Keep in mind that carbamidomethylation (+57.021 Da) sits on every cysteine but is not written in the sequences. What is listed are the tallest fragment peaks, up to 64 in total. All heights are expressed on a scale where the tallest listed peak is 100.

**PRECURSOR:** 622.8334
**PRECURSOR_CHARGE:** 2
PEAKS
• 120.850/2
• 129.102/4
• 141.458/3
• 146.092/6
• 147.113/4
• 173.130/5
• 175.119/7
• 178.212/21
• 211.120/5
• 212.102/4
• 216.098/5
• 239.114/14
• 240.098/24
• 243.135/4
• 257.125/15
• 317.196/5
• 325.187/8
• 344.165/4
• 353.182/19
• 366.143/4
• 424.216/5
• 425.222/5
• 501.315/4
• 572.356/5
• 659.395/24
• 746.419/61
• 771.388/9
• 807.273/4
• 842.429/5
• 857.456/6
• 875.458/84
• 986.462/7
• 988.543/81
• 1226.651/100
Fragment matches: 175.119 = y1 +R, 317.196 = y3 +AA, 501.315 = y5 +AL, 572.356 = y6 +A, 746.419 = y8 +SS, 875.458 = y9 +E, 988.543 = y10 +I, 257.125 = b2 +QQ, 857.456 = y9-H2O, 239.114 = b2-H2O, 240.098 = b2-NH3, 353.182 = b3-NH3, 243.135 = int(IE)
Assignment: QQIESSAALAAR [near certain, 99%]
PTMs: none | Molecular formula: C51H89N17O19 | Mass error: +0.1 ppm | Matched intensity: 58% | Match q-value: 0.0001 | From protein: Uncharacterized protein LOC113505325 (LOC113505325, A0A7E5WSJ9) | Location: 285-296

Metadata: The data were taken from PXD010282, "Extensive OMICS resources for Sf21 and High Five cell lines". Organisms in this study: Spodoptera frugiperda and Trichoplusia ni. Sample conditions: strain: High Five; material: cells; extract: tryptic peptides, high pH reversed-phase prefractionated; method: MaxQuant Andromeda peak list, HCD FTMS. Digestion protease: trypsin. Charge deconvolution was applied to those fragments whose charge was readable.